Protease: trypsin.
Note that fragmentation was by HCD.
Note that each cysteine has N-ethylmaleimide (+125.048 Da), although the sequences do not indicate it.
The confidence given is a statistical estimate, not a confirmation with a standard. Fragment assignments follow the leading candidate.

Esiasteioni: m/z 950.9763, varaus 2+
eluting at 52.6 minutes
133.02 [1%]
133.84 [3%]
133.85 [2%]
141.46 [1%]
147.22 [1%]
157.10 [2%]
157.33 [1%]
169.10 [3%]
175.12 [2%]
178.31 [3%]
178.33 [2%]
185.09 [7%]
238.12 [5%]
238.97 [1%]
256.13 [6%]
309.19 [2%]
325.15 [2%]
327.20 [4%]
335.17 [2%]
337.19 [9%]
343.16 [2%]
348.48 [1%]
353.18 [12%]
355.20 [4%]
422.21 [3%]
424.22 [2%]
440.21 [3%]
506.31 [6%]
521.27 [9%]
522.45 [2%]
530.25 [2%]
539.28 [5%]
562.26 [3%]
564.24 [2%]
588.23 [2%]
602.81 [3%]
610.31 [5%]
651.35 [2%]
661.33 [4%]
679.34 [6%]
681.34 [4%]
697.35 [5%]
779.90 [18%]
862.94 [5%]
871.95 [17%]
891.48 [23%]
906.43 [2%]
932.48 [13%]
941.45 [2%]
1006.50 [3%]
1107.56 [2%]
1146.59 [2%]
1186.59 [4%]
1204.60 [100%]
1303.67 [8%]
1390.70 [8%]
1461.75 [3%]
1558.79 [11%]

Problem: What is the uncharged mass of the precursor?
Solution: 1899.938 Da, the result of (m/z minus 1.00728) times 2.

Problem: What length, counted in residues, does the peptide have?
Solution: 20 amino acid residues.

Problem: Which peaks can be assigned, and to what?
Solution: {"610.31": "y6", "681.34": "y7 +A", "891.48": "y9 +PL", "1006.50": "y10 +D", "1107.56": "y11 +T", "1204.60": "y12 +P", "602.81": "y12^2+", "1303.67": "y13 +V", "1390.70": "y14 +S", "1461.75": "y15 +A", "1558.79": "y16 +P", "779.90": "y16^2+", "871.95": "y18^2+ +PS", "256.13": "b3 +SAP", "343.16": "b4 +S", "440.21": "b5 +P", "697.35": "b8 +ASV", "1186.59": "y12-18", "862.94": "y18-18^2+", "238.12": "b3-18", "325.15": "b4-18", "422.21": "b5-18", "679.34": "b8-18", "157.10": "int PS-28", "169.10": "int AP", "185.09": "int PS", "353.18": "int APSP", "355.20": "int PASV", "539.28": "int PSPASV"}

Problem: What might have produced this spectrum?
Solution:
  SAPSPASVPTDPLASTSTSK (99%)

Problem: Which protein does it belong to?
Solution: RNA polymerase II-associated protein 3 (AAT19DRAFT_11080, A0A2S9ZX58, Rhodotorula toruloides), residues 204 to 223.